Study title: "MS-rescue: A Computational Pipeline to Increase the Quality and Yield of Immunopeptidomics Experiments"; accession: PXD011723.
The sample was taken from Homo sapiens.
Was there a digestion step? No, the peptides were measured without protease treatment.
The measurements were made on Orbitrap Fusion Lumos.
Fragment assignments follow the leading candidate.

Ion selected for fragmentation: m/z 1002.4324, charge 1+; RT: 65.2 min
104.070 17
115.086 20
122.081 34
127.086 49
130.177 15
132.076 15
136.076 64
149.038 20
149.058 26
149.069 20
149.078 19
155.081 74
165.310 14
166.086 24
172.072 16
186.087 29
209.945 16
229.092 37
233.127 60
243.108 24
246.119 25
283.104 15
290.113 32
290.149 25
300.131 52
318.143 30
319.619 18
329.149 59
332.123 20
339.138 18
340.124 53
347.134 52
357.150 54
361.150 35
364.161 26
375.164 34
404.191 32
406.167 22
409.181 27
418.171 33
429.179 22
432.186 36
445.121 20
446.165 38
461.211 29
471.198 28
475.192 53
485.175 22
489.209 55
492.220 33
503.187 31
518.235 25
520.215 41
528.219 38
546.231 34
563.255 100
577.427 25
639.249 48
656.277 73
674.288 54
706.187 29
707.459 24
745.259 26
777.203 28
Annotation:
mz,ion
166.086,y1 +F
329.149,y2 +Y
155.081,b2 +GP
318.143,b3 +Y
375.164,b4 +G
432.186,b5 +G
489.209,b6 +G
546.231,b7 +G
674.288,b8 +Q
471.198,b6-H2O
528.219,b7-H2O
656.277,b8-H2O
127.086,a2
290.149,a3
404.191,a5
461.211,a6
518.235,a7
172.072,int(GGG)
229.092,int(GGGG)
243.108,int(GGQ)
300.131,int(GGGQ)
136.076,imm(Y)
Sequences that fit:
1. GPYGGGGQYF (0.99)
PTMs: none | Share of listed intensity explained: 41% | Backbone bonds with an ion: 8 of 9 | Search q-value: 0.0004 | Observed mass: 1001.425 Da | Residues whose order the peaks leave open: G1-P2